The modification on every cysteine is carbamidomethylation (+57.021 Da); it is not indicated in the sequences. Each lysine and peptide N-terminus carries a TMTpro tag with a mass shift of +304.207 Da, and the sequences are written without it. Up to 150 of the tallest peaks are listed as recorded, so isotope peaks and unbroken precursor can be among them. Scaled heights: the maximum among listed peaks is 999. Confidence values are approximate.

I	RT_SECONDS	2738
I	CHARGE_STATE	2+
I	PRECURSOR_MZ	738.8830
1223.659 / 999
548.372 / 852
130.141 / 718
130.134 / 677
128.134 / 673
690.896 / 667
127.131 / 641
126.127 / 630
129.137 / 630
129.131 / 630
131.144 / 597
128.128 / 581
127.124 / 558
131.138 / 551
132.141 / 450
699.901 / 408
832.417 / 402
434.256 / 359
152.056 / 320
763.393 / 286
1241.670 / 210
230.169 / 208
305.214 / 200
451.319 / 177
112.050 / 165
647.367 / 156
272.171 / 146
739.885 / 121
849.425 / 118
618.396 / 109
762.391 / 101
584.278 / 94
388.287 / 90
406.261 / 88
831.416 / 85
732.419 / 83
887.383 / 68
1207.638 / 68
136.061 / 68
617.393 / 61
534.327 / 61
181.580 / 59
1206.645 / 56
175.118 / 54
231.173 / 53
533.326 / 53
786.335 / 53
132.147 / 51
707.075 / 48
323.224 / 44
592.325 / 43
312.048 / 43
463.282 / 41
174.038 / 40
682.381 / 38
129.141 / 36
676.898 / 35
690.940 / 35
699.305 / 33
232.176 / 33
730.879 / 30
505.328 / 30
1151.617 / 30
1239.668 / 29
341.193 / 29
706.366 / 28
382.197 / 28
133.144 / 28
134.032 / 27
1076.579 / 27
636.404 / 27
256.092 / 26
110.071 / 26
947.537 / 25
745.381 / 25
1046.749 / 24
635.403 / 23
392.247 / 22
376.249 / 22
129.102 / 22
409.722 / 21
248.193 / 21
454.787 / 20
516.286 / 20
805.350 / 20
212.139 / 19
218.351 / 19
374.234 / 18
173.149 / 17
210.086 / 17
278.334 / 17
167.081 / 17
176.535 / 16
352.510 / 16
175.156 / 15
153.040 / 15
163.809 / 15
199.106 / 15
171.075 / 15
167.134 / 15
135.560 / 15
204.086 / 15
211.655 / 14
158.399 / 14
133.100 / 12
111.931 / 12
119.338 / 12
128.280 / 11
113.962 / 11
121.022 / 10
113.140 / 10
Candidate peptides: {"EVNDS(ph)PK": "99%"}
Mods: phosphorylation on S5
Formula: C48[13C]14H104N11[15N]4O23P
Matched intensity: 61%
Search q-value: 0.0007
Measured neutral mass: 1475.751 Da
Marked peaks: 548.372 [y(2)] | 130.141 [reporter ion] | 130.134 [reporter ion] | 128.134 [reporter ion] | 127.131 [reporter ion] | 126.127 [reporter ion] | 129.137 [reporter ion] | 129.131 [reporter ion] | 131.144 [reporter ion] | 128.128 [reporter ion] | 127.124 [reporter ion] | 131.138 [reporter ion] | 132.141 [reporter ion] | 434.256 [b(1)] | 305.214 [whole tag] | 451.319 [y(1)] | 647.367 [b(3)] | 762.391 [b(4)] | 406.261 [a(1)] | 831.416 [b(5)-H3PO4] | 732.419 [y(4)-H3PO4] | 617.393 [y(3)-H3PO4] | 533.326 [b(2)] | 132.147 [reporter ion] | 129.141 [reporter ion] | 505.328 [a(2)] | 133.144 [reporter ion]

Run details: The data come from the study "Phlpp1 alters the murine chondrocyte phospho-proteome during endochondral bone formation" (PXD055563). Sample species: Mus musculus. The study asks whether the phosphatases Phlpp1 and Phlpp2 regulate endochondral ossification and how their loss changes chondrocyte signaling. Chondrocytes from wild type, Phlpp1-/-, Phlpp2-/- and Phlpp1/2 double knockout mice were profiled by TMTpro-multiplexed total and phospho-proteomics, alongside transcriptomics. The enzyme used for digestion was trypsin. Note that the instrument was Orbitrap Fusion Lumos.